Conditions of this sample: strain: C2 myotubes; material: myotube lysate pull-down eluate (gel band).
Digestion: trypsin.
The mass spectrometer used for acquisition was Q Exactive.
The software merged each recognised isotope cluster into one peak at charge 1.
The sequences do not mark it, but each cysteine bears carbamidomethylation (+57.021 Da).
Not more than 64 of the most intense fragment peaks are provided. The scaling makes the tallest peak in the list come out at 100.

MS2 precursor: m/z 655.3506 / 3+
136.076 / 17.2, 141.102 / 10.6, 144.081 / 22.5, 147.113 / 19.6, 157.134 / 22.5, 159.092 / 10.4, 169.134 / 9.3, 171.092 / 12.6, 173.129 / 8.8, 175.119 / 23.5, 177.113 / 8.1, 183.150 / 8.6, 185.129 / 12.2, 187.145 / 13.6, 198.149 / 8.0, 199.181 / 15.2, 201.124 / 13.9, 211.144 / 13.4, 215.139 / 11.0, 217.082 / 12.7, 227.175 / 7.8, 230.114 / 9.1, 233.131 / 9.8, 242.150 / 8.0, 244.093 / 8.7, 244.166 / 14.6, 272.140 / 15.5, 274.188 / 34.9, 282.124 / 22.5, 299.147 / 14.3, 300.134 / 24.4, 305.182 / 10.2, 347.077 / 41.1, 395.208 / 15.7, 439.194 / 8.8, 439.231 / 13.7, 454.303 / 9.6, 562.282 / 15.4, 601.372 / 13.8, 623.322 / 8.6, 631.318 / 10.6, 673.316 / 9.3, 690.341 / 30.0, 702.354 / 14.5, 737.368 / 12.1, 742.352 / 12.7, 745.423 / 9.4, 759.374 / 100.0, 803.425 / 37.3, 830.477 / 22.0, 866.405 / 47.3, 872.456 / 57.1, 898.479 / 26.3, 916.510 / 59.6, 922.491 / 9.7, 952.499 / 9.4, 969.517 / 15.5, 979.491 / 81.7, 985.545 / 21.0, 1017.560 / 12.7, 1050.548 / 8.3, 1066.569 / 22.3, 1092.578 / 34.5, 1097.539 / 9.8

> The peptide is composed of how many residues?
18 residues.

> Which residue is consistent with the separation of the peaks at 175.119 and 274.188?
Delta = 99.069; match: valine (V) (residue mass 99.068).

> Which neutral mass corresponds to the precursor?
1963.030 Da, found by subtracting 1.00728 from the m/z and multiplying the difference by 3.

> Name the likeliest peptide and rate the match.
IPPPAM[Oxidation]NEIILGANQDVR
Probability correct: 0.90

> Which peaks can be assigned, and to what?
175.119 y_1 | 183.150 a_2 | 211.144 b_2 | 242.150 internal-LGA | 274.188 y_2 | 623.322 b_6 | 631.318 y_5 | 702.354 y_6 | 737.368 b_7 | 742.352 y_7-NH3 | 759.374 y_7 | 866.405 b_8 | 872.456 y_8 | 979.491 b_9 | 985.545 y_9 | 1092.578 b_10